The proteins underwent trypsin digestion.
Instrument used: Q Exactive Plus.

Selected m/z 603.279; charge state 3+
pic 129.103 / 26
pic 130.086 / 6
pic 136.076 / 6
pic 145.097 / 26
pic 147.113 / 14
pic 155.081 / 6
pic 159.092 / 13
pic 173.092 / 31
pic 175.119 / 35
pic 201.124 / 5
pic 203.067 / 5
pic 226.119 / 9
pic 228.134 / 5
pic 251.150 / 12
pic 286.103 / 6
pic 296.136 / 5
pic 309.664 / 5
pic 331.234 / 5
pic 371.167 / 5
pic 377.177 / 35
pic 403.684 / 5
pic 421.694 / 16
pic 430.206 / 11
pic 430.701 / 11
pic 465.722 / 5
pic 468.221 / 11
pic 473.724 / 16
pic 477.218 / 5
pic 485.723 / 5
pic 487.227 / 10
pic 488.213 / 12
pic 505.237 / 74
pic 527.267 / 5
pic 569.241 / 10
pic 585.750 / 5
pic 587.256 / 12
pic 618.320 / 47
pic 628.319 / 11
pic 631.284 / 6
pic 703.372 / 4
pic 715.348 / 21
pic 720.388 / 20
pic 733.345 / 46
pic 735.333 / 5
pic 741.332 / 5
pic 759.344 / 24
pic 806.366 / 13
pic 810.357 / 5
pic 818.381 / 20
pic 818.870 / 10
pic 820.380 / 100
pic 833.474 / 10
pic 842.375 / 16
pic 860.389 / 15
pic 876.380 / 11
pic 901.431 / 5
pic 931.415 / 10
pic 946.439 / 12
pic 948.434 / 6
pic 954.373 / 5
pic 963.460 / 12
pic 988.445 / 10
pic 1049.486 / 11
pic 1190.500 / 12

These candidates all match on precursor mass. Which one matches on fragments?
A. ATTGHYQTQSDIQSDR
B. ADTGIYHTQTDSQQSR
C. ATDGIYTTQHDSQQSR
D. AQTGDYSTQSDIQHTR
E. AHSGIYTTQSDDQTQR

The answer is A, ATTGHYQTQSDIQSDR. Matched b and y ions stand at 17 for A, 2 for B, 3 for C, 1 for D and 2 for E.

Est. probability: 99%
Peak assignments: 136.08 is imm(Y), 145.10 is a2, 155.08 is b2-18, 173.09 is b2, 175.12 is y1, 203.07 is internal SD, 296.14 is internal TGH, 309.66 is y5^2+, 371.17 is b7-18^2+, 377.18 is y3, 421.69 is b8-18^2+, 430.70 is b8^2+, 465.72 is y8-18^2+, 468.22 is b5, 485.72 is b9-18^2+, 487.23 is y4-18, 488.21 is y4-17, 505.24 is y4, 618.32 is y5, 631.28 is b6, 733.35 is y6, 741.33 is b7-18, 759.34 is b7, 820.38 is y7, 842.38 is b8-18, 860.39 is b8, 931.42 is y8-17, 948.43 is y8, 988.45 is b9, 1049.49 is y9, 1190.50 is b11